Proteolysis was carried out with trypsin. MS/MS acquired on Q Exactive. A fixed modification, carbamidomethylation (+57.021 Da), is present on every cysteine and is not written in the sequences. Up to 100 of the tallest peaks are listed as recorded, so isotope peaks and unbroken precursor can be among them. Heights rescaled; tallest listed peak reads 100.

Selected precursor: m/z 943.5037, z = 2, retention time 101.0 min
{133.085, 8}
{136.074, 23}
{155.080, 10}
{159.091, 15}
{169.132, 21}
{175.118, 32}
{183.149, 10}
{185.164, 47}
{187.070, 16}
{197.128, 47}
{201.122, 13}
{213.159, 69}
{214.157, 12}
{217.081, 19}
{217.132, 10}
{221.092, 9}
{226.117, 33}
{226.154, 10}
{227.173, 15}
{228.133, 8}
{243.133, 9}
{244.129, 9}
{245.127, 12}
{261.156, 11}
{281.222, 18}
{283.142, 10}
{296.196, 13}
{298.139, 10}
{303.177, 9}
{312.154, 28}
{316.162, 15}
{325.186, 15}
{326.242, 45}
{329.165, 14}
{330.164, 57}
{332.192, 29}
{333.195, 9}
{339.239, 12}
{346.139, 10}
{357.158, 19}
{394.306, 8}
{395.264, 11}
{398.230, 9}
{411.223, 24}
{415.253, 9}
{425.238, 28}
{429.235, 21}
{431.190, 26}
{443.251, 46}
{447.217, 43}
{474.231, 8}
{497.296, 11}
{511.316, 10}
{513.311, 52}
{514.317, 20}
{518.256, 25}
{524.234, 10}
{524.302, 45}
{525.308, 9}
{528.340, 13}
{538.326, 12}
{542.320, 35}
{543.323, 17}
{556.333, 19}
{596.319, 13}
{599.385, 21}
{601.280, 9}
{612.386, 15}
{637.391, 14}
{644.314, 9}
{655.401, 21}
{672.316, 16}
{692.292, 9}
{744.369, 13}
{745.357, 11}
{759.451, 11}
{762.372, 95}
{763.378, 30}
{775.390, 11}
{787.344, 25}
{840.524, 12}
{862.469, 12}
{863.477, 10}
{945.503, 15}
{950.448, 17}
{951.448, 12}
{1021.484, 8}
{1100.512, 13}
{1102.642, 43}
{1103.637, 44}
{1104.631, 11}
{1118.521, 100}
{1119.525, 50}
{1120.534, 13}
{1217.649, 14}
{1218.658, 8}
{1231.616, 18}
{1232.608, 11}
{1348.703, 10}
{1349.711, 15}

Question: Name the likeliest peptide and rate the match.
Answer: VLLSEILPAGMPFAN(+0.98)ANK
How sure: 0.99

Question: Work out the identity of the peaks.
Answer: a2 at 185.164 | b2 at 213.159 | PAG internal at 226.117 | y2-NH3 at 244.129 | y2 at 261.156 | LSE-H2O internal at 312.154 | b3 at 326.242 | LSE internal at 330.164 | y3 at 332.192 | y3 13C at 333.195 | PAGM internal at 357.158 | b4-H2O at 395.264 | PFAN(+0.98) internal at 431.190 | LLSE internal at 443.251 | y4 at 447.217 | y5 at 518.256 | b5-H2O at 524.302 | b5-H2O 13C at 525.308 | b5 at 542.320 | b5 13C at 543.323 | PAGMPF internal at 601.280 | b6-H2O at 637.391 | b6 at 655.401 | y7-NH3 at 745.357 | y7 at 762.372 | y7 13C at 763.378 | y9 at 950.448 | y9 13C at 951.448 | y10 at 1021.484 | y11 at 1118.521 | y11 13C at 1119.525 | y11 13C2 at 1120.534 | y12 at 1231.616

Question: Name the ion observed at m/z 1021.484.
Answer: Assignment for m/z 1021.484: y10, i.e. the last 10 residues (AGMPFANANK), charge 1+.

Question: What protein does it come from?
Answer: DNA-directed RNA polymerase subunit beta' (rpoC, A0A0K2G9J9), residues 565 to 582.

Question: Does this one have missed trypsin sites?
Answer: The peptide contains none.

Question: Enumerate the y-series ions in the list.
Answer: y2, y3, y4, y5, y7, y9, y10, y11 and y12.